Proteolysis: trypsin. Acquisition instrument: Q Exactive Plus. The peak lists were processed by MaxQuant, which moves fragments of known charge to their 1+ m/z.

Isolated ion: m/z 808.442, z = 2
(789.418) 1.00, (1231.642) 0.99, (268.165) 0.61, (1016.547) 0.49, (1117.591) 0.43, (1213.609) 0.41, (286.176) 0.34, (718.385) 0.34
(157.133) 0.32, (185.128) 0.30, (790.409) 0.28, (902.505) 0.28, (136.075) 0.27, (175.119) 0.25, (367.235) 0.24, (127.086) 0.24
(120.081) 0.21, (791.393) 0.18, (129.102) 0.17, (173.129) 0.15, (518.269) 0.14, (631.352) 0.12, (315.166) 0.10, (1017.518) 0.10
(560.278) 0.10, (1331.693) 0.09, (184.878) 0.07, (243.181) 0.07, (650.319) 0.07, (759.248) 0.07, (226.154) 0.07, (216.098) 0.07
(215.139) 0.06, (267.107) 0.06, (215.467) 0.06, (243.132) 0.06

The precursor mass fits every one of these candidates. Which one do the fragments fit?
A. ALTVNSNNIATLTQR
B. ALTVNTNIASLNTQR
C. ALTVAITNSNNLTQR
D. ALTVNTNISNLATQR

Candidate B.

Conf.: confident
Matched peaks: y(1)+ +R at 175.119, y(4)+ +NTQ at 518.269, y(5)+ +L at 631.352, y(6)+ +S at 718.385, y(7)+ +A at 789.418, y(8)+ +I at 902.505, y(9)+ +N at 1016.547, y(10)+ +T at 1117.591, y(11)+ +N at 1231.642, b(2)+ +AL at 185.128, b(3)+ +T at 286.176, b(3)-H2O+ at 268.165, b(4)-H2O+ at 367.235, a(2)+ at 157.133, internal LT at 215.139, internal NT at 216.098, internal TVN at 315.166